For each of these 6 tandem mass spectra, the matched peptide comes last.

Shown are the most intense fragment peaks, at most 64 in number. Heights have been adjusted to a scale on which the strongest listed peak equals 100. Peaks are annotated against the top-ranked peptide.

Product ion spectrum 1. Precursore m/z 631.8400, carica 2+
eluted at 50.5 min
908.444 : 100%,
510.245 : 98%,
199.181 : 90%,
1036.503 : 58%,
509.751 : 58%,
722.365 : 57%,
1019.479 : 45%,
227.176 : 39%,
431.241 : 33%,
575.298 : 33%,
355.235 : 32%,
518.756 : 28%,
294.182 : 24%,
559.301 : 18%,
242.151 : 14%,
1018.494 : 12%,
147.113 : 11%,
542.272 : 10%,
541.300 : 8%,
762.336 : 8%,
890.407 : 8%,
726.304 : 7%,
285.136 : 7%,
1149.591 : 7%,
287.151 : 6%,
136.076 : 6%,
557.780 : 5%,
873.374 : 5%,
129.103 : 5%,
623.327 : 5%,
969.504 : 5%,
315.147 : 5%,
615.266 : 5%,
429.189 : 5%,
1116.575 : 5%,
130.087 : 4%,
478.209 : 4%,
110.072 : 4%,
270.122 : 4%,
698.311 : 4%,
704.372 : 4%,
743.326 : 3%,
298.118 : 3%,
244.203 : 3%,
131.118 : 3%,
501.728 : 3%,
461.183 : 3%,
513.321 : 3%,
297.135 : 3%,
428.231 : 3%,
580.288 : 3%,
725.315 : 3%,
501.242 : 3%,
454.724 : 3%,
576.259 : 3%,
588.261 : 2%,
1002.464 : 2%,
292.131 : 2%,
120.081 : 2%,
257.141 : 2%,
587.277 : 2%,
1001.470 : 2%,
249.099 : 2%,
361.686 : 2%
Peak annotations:
110.072: immonium H
120.081: immonium F
129.103: y1-H2O
130.087: y1-NH3
136.076: immonium Y
147.113: y1
199.181: a2
227.176: b2
242.151: int. LQ
257.141: int. HF-CO
285.136: int. HF
287.151: int. QW-CO
292.131: int. YQ
294.182: y2
315.147: int. QW
355.235: b3
361.686: y5++
428.231: int. LQW
429.189: int. YQH
431.241: y3
454.724: y6++
478.209: int. QWY
510.245: y7-NH3++
518.756: y7++
542.272: y4-NH3
559.301: y4
575.298: y8++
576.259: int. YQHF
615.266: int. WYQH
623.327: precursor-NH3++
704.372: b5
722.365: y5
908.444: y6
969.504: b7
1019.479: y7-NH3
1036.503: y7
1116.575: b8
1149.591: y8
Best hit: LLQWYQHFK (very high, 99%)

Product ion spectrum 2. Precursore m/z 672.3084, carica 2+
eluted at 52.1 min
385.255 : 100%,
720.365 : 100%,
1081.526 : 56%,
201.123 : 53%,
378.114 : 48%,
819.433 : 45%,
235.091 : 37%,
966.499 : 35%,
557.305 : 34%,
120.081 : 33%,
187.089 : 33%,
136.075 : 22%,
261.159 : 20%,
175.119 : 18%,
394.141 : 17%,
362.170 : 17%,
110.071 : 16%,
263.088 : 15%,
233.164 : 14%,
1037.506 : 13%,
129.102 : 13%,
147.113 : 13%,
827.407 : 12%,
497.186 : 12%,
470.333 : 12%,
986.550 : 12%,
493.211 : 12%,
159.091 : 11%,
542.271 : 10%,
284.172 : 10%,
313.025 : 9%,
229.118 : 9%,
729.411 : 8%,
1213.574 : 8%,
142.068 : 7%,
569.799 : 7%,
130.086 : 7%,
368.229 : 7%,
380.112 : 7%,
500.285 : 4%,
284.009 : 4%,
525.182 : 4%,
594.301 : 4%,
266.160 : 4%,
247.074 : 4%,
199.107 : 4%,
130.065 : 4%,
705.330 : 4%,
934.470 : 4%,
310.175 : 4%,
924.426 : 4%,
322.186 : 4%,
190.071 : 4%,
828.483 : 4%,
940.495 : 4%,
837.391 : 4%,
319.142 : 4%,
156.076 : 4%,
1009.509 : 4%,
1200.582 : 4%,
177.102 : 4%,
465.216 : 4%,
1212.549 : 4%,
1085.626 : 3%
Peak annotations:
120.081: immonium F
136.075: immonium Y
175.119: y1
235.091: a2
247.074: int. MD
263.088: b2
362.170: int. DFV
368.229: y3-NH3
378.114: b3
385.255: y3
394.141: int. MDF
493.211: int. MDFV
497.186: a4
500.285: y4
525.182: b4
557.305: y5
720.365: y6
819.433: y7
966.499: y8
1081.526: y9
Best hit: MMDFVYGDPIR (very high, 99%)

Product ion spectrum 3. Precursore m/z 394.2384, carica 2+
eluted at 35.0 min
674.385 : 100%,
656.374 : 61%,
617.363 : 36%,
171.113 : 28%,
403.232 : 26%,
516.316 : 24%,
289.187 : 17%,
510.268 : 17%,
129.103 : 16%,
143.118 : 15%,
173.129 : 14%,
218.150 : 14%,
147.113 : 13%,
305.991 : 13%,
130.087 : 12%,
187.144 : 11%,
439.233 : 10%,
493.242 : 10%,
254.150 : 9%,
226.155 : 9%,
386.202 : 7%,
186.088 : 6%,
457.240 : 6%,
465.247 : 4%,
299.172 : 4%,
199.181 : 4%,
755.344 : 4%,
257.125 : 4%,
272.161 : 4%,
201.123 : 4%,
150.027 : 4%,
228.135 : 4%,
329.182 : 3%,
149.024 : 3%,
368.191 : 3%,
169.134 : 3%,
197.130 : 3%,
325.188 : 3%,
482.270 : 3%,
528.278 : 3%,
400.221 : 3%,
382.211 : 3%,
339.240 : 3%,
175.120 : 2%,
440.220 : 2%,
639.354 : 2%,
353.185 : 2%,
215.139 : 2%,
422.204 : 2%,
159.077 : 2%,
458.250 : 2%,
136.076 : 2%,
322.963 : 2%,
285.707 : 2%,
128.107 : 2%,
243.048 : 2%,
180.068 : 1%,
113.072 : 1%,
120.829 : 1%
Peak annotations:
129.103: y1-H2O
130.087: y1-NH3
143.118: a2
147.113: y1
159.077: int. GT
171.113: b2
186.088: int. NA
187.144: int. TL-CO
197.130: int. TL-H2O
201.123: y2-NH3
215.139: int. TL
218.150: y2
228.135: int. LN
254.150: b3-H2O
257.125: int. NAA
272.161: b3
289.187: y3
299.172: int. LNA
329.182: y7-NH3++
386.202: y4-NH3
400.221: int. TLNA
403.232: y4
516.316: y5
617.363: y6
656.374: y7-H2O
674.385: y7
Best hit: IGTLNAAK (very high, 99%)

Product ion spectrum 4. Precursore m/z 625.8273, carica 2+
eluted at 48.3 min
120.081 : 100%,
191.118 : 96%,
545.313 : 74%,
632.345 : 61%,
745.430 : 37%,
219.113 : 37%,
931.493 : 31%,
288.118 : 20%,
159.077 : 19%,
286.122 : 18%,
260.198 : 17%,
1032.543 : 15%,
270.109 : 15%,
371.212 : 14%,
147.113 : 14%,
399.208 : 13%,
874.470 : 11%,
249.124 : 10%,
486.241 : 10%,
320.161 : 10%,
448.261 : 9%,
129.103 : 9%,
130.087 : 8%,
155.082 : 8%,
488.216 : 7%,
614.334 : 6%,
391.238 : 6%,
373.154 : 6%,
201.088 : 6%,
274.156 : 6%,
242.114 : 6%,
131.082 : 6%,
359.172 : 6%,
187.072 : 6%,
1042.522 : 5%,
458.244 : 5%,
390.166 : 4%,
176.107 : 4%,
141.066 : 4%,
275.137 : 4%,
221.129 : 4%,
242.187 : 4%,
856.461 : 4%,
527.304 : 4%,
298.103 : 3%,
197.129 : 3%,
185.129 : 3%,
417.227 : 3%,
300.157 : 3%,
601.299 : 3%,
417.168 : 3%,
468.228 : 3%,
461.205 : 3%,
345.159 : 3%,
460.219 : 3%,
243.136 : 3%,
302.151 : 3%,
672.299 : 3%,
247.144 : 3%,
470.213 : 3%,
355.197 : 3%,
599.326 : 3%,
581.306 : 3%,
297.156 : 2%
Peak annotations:
120.081: immonium F
129.103: y1-H2O
130.087: y1-NH3
131.082: int. TG-CO
141.066: int. TG-H2O
147.113: y1
155.082: int. PG
159.077: int. TG
187.072: int. GE
191.118: a2
219.113: b2
221.129: int. FT-CO
242.114: int. SPG
242.187: y2-H2O
243.136: int. EI
249.124: int. FT
260.198: y2
270.109: int. TGE-H2O
286.122: int. PGM
288.118: int. TGE
300.157: int. GEI
302.151: b3-H2O
320.161: b3
355.197: int. ISPG
359.172: b4-H2O
373.154: int. SPGM
391.238: y3
399.208: int. PGMI
448.261: y4
488.216: b5-H2O
545.313: y5
581.306: y11-H2O++
601.299: b6-H2O
614.334: y6-H2O
632.345: y6
745.430: y7
856.461: y8-H2O
874.470: y8
931.493: y9
1032.543: y10
Best hit: AFTGEISPGMIK (very high, 99%)

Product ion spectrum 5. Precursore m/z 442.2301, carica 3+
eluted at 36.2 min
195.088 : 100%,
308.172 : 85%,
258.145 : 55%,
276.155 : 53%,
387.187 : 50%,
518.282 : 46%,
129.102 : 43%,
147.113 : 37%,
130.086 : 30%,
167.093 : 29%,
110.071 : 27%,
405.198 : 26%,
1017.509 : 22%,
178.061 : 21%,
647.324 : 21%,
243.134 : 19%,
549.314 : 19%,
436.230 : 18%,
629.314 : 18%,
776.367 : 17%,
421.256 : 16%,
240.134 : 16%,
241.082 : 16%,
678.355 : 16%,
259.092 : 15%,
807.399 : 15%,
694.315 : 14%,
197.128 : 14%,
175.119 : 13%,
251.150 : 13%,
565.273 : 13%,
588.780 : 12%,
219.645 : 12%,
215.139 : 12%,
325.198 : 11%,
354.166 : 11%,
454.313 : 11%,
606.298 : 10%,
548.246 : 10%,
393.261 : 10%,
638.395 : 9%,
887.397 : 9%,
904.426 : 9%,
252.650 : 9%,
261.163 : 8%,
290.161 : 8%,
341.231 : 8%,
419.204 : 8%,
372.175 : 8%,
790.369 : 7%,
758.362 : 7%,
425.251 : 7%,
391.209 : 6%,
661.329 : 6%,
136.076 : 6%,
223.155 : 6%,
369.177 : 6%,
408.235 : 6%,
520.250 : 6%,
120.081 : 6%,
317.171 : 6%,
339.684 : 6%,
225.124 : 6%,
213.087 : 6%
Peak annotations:
110.071: immonium H
129.102: y1-H2O
130.086: y1-NH3
147.113: y1
167.093: int. GH-CO
195.088: int. GH
215.139: int. EL-CO
223.155: int. HL-CO
225.124: int. EL-H2O
241.082: int. EE-H2O
243.134: int. EL
251.150: int. HL
258.145: y2-H2O
259.092: int. EE
276.155: y2
290.161: b3-H2O
308.172: b3
339.684: b6++
354.166: int. EEL-H2O
372.175: int. EEL
387.187: y3-H2O
393.261: a4
405.198: y3
421.256: b4
436.230: precursor-H2O+++
518.282: y4
549.314: b5
606.298: y10++
629.314: y5-H2O
647.324: y5
661.329: b6-NH3
678.355: b6
758.362: y6-H2O
776.367: y6
790.369: b7-NH3
807.399: b7
887.397: y7-NH3
904.426: y7
1017.509: y8
Best hit: IGHLQEELEEK (very high, 99%)

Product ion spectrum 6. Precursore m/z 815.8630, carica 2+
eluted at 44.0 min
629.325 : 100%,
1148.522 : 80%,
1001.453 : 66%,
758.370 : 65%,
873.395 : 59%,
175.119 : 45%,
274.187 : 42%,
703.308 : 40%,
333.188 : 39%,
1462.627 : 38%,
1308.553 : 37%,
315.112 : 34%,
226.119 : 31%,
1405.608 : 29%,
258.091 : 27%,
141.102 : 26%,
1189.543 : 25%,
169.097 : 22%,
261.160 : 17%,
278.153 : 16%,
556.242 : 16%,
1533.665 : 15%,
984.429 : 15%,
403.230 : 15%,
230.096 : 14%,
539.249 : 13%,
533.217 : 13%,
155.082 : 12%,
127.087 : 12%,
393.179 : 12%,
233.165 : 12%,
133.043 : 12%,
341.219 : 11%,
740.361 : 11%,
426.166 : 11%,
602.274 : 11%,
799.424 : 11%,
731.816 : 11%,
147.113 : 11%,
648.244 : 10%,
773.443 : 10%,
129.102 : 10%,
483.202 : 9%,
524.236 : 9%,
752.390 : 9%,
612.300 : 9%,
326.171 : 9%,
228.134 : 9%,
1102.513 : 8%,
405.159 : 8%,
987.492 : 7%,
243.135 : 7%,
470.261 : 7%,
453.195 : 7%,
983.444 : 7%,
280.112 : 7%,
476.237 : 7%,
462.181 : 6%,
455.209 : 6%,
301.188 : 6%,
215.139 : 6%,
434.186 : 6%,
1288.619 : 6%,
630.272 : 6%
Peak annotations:
127.087: int. GP-CO
133.043: immonium C(cam)
141.102: a2
155.082: int. GP
169.097: b2
175.119: y1
226.119: b3
230.096: int. PC(cam)-CO
258.091: int. PC(cam)
274.187: y2
315.112: int. GPC(cam)
403.230: y3
405.159: int. PC(cam)F
455.209: a5
462.181: int. GPC(cam)F
483.202: b5
533.217: int. PC(cam)FQ
602.274: a6
612.300: y5-NH3
629.325: y5
630.272: b6
648.244: int. PC(cam)FQD
703.308: y11++
731.816: y12++
740.361: y6-H2O
758.370: y6
873.395: y7
983.444: y8-H2O
984.429: y8-NH3
1001.453: y8
1148.522: y9
1308.553: y10
1405.608: y11
1462.627: y12
1533.665: y13
Best hit: PAGPC(cam)FQDEPEEVR (very high, 99%)

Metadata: The biological source of the sample is Homo sapiens. The peptide ions were fragmented by HCD.